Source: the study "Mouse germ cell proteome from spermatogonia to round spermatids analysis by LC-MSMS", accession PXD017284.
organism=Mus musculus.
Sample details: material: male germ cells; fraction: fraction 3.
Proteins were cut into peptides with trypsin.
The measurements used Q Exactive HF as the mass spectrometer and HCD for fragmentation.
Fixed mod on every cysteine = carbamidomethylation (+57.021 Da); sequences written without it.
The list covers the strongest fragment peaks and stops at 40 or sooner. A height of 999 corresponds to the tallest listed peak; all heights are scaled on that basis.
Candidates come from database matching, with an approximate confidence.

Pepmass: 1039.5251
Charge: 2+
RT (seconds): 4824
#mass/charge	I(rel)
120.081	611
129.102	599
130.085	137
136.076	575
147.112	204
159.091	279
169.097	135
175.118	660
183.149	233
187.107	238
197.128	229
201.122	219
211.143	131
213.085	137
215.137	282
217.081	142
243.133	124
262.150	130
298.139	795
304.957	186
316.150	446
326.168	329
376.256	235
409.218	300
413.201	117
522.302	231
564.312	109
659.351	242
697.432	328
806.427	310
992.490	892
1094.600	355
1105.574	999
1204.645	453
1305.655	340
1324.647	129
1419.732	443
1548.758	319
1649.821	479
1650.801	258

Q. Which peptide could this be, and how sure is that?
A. VSEITENTVLGEFHLFSR (very strong, 99%)

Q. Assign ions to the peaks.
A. y1 = 175.118, y2 = 262.150, y3 = 409.218, y4 = 522.302, y6 = 806.427, y8 = 992.490, y9 = 1105.574, y10 = 1204.645, y12 = 1419.732, y14 = 1649.821, b2 = 187.107, b3 = 316.150, b2-H2O = 169.097, b3-H2O = 298.139, internal IT-H2O = 197.128, internal TV = 201.122, internal IT = 215.137, internal SE = 217.081, internal EI = 243.133, F immonium = 120.081

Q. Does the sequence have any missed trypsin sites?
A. No site was missed.

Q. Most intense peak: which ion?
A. Peak at m/z 1105.574, assigned y9: the last 9 residues (LGEFHLFSR), charge 1+.